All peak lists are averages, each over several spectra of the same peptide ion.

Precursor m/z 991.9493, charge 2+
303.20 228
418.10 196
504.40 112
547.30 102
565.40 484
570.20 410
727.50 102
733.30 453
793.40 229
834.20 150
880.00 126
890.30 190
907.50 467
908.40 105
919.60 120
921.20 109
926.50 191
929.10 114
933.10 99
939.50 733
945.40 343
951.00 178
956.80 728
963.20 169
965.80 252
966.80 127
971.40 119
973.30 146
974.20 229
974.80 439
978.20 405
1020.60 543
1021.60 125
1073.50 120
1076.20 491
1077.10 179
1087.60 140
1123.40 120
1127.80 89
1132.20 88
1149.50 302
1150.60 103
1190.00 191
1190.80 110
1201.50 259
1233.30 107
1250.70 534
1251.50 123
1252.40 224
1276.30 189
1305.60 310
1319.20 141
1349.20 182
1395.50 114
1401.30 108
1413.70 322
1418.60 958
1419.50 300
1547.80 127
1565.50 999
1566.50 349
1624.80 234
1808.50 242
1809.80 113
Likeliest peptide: E[Glu->pyro-Glu]IC[Carbamidomethyl]NAYTELNDIFDQR
Reliability: confident, 99%
Bonds covered: 11 of 15; From protein: Lysine--tRNA ligase, cytoplasmic (krs1, Q9UUE6); Location: 498-513; Organism: Schizosaccharomyces pombe
Explained peaks: 303.20 [y2] | 418.10 [y3] | 565.40 [y4] | 793.40 [y6] | 907.50 [y7] | 1020.60 [y8] | 1149.50 [y9] | 1250.70 [y10] | 1413.70 [y11] | 880.00 [y14^2] | 570.20 [b5] | 733.30 [b6] | 834.20 [b7] | 963.20 [b8] | 1305.60 [b11] | 1418.60 [b12] | 1565.50 [b13] | 547.30 [y4-H2O] | 945.40 [b8-H2O] | 1547.80 [b13-H2O] | 908.40 [y7 isotope] | 1021.60 [y8 isotope] | 1150.60 [y9 isotope] | 1251.50 [y10 isotope] | 1419.50 [b12 isotope] | 1566.50 [b13 isotope]

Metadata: The sample comes from Schizosaccharomyces pombe. Spectra were acquired by CID fragmentation. Fragment m/z values are accurate only to about 0.5.